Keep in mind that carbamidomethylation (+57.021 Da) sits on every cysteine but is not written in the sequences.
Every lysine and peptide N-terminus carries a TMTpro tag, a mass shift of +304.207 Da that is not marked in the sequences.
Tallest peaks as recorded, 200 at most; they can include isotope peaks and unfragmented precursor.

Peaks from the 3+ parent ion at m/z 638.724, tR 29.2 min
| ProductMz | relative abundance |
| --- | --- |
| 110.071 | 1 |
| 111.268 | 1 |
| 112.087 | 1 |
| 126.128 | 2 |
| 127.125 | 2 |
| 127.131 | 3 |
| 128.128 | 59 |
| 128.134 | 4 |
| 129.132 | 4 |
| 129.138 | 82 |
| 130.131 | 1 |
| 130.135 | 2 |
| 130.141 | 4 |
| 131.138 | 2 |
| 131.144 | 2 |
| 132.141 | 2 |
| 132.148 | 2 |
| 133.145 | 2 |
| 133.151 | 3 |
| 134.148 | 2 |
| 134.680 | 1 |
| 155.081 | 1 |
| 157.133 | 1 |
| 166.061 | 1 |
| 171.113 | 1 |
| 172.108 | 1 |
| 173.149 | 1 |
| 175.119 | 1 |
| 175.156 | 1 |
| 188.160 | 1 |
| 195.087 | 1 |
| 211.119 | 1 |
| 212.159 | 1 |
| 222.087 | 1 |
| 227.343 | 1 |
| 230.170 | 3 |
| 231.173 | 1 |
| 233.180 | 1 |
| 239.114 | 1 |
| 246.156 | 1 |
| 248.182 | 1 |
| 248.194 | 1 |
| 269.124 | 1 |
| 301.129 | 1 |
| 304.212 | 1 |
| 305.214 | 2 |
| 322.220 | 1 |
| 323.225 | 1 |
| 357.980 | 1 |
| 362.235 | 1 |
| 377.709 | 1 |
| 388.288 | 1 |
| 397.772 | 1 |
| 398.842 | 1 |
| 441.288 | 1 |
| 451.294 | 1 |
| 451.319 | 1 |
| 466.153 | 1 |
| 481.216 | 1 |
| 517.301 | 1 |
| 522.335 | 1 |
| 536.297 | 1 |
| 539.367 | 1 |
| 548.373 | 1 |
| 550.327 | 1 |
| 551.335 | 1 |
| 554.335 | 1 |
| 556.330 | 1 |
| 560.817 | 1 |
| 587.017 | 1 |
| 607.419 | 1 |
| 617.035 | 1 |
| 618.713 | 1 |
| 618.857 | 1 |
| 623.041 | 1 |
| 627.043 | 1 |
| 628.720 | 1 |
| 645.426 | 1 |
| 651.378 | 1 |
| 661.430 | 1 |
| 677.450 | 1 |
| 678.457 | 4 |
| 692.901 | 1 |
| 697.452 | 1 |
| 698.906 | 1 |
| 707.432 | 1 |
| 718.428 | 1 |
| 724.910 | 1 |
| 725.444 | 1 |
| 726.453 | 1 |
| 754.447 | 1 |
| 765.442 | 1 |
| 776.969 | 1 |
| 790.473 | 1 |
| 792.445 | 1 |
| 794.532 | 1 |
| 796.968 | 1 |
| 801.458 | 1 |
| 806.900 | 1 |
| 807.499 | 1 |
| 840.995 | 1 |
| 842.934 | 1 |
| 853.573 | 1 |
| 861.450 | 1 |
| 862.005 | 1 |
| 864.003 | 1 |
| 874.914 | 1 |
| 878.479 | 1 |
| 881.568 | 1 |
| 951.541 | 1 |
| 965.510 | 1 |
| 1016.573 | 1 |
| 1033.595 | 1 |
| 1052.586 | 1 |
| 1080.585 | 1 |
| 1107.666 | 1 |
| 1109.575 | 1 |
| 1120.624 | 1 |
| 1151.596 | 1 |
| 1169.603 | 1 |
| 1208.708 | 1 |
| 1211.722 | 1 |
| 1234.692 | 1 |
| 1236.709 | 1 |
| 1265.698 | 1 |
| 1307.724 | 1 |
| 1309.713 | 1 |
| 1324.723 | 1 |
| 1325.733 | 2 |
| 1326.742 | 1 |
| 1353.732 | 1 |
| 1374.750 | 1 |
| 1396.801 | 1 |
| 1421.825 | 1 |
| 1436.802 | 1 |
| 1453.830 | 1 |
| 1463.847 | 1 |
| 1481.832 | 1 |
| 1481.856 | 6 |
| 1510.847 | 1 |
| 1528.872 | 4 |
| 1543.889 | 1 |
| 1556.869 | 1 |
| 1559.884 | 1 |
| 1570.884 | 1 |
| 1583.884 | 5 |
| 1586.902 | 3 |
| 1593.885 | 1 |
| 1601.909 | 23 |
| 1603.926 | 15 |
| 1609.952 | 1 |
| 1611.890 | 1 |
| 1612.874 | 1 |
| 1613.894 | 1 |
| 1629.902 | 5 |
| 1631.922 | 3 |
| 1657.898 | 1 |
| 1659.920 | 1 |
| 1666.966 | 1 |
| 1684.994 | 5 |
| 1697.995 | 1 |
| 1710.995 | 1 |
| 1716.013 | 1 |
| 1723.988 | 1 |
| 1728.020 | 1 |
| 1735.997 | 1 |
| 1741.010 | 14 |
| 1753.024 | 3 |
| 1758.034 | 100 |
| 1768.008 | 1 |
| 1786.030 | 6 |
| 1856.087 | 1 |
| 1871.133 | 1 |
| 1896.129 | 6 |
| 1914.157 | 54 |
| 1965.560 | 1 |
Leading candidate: GKSPEEARK (90%)
Modified residues: only the fixed ones; Chemical formula: C65[13C]21H147N17[15N]6O24; Calculated monoisotopic mass: 1913.1516 Da; Matched intensity: 51%; Bond coverage: 7 of 8; Protein match: Glucose-6-phosphate isomerase (Gpi, Q6P6V0); Protein's organism: Rattus norvegicus; Measured neutral mass: 1913.150 Da
Peak assignments: 112.087 -> imm R-NH3; 126.128 -> tag reporter; 127.125 -> tag reporter; 127.131 -> tag reporter; 128.128 -> tag reporter; 128.134 -> tag reporter; 129.132 -> tag reporter; 129.138 -> tag reporter; 130.131 -> tag reporter; 130.135 -> tag reporter; 130.141 -> tag reporter; 131.138 -> tag reporter; 131.144 -> tag reporter; 132.141 -> tag reporter; 132.148 -> tag reporter; 133.145 -> tag reporter; 133.151 -> tag reporter; 134.148 -> tag reporter; 304.212 -> y2(2+); 305.214 -> cleaved tag; 362.235 -> b1; 397.772 -> b2(2+); 441.288 -> b3(2+); 451.319 -> y1; 517.301 -> y6(2+); 554.335 -> b5(2+); 560.817 -> y7(2+); 607.419 -> y2; 618.857 -> b6(2+); 661.430 -> y3-NH3; 678.457 -> y3; 776.969 -> y8(2+); 790.473 -> y4-NH3; 794.532 -> b2; 807.499 -> y4; 853.573 -> a3; 881.568 -> b3; 1016.573 -> y6-NH3; 1033.595 -> y6; 1107.666 -> b5; 1120.624 -> y7; 1208.708 -> a6; 1236.709 -> b6; 1463.847 -> b8; 1914.157 -> precursor

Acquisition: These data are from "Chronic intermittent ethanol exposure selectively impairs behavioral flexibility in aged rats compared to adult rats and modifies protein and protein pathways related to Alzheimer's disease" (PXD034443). Origin (species): Rattus norvegicus. Protease for the digest: trypsin. Mass spectrometer used: Q Exactive HF.